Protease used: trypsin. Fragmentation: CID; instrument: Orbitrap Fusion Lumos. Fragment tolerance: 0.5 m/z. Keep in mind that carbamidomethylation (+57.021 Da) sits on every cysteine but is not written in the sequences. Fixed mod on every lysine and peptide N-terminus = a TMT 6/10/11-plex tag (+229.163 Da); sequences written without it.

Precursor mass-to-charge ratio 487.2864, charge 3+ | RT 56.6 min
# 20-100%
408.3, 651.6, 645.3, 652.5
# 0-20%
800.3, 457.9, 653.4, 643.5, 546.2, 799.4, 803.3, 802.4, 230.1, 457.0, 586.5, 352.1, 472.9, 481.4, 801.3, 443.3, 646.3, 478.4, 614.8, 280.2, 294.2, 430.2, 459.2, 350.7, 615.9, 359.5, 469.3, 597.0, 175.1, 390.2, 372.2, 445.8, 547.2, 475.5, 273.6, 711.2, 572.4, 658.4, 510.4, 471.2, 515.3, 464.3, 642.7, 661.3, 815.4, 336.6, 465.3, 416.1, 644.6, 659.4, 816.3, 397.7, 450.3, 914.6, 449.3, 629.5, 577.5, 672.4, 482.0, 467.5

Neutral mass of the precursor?
Mass (neutral) 1458.837 Da, computed as (m/z − 1.00728) × 3.

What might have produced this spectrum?
KLDVPCGGR (confident, 99%)

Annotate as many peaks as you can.
408.3  b3++
645.3  y6+
457.9  b4++
643.5  b8++
546.2  y5+
586.5  b6++
646.3  y6+ M+1
175.1  y1+
547.2  y5+ M+1
273.6  y5++
815.4  b3+
914.6  b4+
449.3  y4+